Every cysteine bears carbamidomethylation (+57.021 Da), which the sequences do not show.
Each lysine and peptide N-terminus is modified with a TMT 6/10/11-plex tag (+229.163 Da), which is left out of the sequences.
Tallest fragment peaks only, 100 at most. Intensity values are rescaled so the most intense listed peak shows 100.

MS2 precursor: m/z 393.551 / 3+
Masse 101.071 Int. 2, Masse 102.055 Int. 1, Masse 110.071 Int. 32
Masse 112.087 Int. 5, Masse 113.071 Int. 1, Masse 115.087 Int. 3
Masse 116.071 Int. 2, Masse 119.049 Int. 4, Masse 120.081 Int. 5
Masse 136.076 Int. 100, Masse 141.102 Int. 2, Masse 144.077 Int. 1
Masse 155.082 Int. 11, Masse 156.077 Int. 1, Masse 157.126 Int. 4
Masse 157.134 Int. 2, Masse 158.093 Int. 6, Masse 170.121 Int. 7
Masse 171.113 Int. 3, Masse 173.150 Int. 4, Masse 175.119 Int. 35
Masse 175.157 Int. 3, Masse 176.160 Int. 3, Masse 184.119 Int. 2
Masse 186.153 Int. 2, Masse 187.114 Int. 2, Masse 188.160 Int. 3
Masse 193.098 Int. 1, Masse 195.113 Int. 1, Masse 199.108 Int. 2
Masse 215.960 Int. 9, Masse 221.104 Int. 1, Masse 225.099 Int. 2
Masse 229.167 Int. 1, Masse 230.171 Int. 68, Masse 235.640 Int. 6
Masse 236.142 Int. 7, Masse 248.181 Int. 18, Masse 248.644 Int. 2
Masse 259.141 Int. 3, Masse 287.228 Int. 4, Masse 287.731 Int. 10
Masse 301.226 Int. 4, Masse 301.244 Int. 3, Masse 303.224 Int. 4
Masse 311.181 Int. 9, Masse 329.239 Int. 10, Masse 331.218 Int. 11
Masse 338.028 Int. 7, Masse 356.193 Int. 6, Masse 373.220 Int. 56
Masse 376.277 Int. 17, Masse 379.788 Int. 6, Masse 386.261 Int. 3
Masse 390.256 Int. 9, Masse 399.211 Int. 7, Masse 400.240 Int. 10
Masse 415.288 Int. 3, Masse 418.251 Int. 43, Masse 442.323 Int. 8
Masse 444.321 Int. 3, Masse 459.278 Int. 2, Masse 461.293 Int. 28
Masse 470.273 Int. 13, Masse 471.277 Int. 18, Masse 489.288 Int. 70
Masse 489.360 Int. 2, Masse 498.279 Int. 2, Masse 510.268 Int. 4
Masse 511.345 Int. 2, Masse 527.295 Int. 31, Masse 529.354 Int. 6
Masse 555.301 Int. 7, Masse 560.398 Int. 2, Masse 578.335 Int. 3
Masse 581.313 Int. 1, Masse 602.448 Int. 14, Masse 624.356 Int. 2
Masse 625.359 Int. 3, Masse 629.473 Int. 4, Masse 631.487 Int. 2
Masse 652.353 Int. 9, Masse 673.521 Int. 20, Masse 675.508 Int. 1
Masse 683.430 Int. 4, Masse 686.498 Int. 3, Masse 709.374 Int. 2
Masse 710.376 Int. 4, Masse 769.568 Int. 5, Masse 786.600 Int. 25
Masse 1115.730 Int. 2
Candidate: TSAYGPPTR
Probability correct: 99%
Alternatives: nothing close
Modified residues: only the fixed ones
Chemical formula: C49[13C]4H84N13[15N]O16
Intensity explained: 63%
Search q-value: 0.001
Protein: WW domain-binding protein 11 (WBP11, Q9Y2W2)
Order not fixed by the main ion series: P7-T8
Explained peaks:
ion	m/z
Imm-Y	136.08
b3	489.29
intact tag	230.17
y3	373.22
b2	418.25
y1	175.12
y5	527.30
a3	461.29
b3-H2O	471.28
y4	470.27
internal GP	155.08
b1	331.22
b2-H2O	400.24
b4	652.35
a2	390.26
y3-NH3	356.19
y4++	235.64
y1-NH3	158.09
Imm-R-NH3	112.09
a1	303.22
y5-NH3	510.27
internal PT-CO	171.11
y2-NH3	259.14
b5	709.37
a4	624.36
internal PT	199.11
y3++	187.11
internal PP	195.11

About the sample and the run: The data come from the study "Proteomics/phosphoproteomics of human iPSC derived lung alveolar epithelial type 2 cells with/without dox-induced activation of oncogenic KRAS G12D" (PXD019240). Material from Homo sapiens was analysed. Proteins were cut into peptides with trypsin. Mass spectrometer: Q Exactive HF-X. Note that fragments of known charge are reported as if singly charged.